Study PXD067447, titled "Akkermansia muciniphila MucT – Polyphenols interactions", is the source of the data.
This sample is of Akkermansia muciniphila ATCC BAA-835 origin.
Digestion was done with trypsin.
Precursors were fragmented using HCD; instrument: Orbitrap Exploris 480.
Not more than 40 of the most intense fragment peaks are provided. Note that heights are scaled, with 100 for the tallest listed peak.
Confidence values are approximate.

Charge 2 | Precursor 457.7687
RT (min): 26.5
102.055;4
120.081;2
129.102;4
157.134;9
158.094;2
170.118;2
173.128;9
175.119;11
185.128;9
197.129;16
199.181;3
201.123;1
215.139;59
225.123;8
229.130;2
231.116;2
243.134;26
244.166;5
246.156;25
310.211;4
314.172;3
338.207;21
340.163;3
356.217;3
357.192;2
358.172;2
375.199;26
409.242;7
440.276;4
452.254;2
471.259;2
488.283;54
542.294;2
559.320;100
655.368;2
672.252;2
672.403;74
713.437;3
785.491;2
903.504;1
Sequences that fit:
- ELLALEAR [99%]
Mods: none; Molecular formula: C40H71N11O13; Theoretical neutral mass: 913.5233 Da; Precursor error: -0.5 ppm; Matched intensity: 88%; Backbone bonds with an ion: 7 of 7; Source protein: Methylated-DNA--protein-cysteine methyltransferase (Amuc_1567, B2ULK1); Position in protein: 160-167; Species: Akkermansia muciniphila; Neutral mass: 913.523 Da; Order not shown by the fragments: none
Explained peaks:
ion	m/z
a1	102.06
internal-LA-28	157.13
y1-17	158.09
y1	175.12
internal-LA	185.13
a2	215.14
b2-18	225.12
y2-17	229.13
b2	243.13
y2	246.16
internal-ALE	314.17
b3-18	338.21
b3	356.22
y3-18	357.19
y3-17	358.17
y3	375.20
b4-18	409.24
y4-17	471.26
y4	488.28
y5-17	542.29
y5	559.32
y6	672.40
y7	785.49